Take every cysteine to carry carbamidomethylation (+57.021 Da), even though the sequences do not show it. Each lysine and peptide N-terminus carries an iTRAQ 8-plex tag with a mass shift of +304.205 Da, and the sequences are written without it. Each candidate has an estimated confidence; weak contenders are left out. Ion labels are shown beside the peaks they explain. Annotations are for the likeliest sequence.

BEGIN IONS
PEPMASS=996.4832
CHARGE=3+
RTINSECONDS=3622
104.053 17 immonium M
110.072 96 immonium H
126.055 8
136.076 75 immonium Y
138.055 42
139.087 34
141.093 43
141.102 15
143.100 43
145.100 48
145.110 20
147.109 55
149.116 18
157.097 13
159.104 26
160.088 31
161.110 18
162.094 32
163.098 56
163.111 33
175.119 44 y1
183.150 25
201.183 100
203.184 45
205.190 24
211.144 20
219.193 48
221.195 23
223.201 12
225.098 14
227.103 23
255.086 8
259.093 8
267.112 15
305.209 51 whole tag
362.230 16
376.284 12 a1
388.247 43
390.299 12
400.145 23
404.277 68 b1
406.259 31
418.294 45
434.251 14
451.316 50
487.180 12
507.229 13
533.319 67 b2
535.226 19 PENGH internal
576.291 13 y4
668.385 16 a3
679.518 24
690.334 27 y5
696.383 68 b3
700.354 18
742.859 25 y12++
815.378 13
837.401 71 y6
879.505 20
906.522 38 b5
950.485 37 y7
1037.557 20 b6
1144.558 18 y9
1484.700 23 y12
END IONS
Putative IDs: {"VEYPIMYSTDPENGHIFNCIQR": "99%"}
Modified residues: only the fixed ones; Formula: C125[13C]7H199N34[15N]O40S2; Calculated monoisotopic mass: 2986.4260 Da; Precursor mass error: +0.6 ppm; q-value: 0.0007; Protein match: Glutathione S-transferase 3, mitochondrial (MGST3, O14880); Residues: 38-59; Observed mass: 2986.428 Da

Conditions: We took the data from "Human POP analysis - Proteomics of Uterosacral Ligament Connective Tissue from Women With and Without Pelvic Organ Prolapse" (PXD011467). The specimen is from Homo sapiens. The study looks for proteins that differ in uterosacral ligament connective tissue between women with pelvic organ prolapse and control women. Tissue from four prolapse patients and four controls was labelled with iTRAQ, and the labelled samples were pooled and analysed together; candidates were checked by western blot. Sample details: material: uterosacral ligament connective tissue. Enzyme used for proteolysis: trypsin. Run on Q Exactive.